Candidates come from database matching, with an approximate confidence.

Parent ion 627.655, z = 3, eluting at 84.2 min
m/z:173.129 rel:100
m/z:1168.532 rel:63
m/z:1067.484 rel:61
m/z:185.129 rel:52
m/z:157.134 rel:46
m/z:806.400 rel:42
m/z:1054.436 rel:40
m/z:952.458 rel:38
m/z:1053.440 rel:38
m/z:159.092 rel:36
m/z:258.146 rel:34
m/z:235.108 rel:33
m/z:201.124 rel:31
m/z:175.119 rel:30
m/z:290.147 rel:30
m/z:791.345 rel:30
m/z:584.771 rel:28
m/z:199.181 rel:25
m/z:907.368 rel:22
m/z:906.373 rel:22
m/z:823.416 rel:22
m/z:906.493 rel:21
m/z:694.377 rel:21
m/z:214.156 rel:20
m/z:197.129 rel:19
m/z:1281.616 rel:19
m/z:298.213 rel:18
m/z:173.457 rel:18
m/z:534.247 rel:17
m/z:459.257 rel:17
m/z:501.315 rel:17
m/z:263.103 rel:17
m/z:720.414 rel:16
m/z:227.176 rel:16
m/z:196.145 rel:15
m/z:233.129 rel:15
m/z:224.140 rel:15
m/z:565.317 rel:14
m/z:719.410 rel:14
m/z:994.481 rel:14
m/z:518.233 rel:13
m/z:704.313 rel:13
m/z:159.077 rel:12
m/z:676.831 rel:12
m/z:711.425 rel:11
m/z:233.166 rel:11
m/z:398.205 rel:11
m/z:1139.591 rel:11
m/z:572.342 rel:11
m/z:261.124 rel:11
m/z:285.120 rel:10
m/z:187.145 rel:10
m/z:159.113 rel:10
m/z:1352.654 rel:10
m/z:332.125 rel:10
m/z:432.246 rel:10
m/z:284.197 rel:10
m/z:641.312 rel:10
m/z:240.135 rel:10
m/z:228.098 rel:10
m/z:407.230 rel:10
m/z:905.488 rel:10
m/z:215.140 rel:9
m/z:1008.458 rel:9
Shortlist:
  GTSGLLALTN[Deamidated]EEMRPYK 99%
Modified residues: deamidation on N10
Chemical formula: C81H133N21O28S
Cleavages seen: 9 of 16
Protein: Ion-translocating oxidoreductase complex subunit C (rnfC, D5RF80)
Location: 350-366
Species: Fusobacterium nucleatum
Peak labels:
159.077: b(2)
228.098: b(3)-18
240.135: SGL-18 internal
258.146: SGL internal
284.197: GLL internal
285.120: b(4)-18
298.213: LLA internal
398.205: b(5)-18
407.230: y(3)
534.247: y(8)^2+
584.771: y(9)^2+
641.312: y(10)^2+
676.831: y(11)^2+
694.377: y(5)
823.416: y(6)
952.458: y(7)
1067.484: y(8)
1168.532: y(9)
1281.616: y(10)
1352.654: y(11)

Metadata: Sample source (organism): Fusobacterium nucleatum subsp. nucleatum ATCC 23726. Recorded for this sample: strain: ATCC 23726; material: cells; genome: NZ_CP028109.1. Protease used: trypsin. Mass spectrometer Orbitrap Fusion, fragmentation HCD.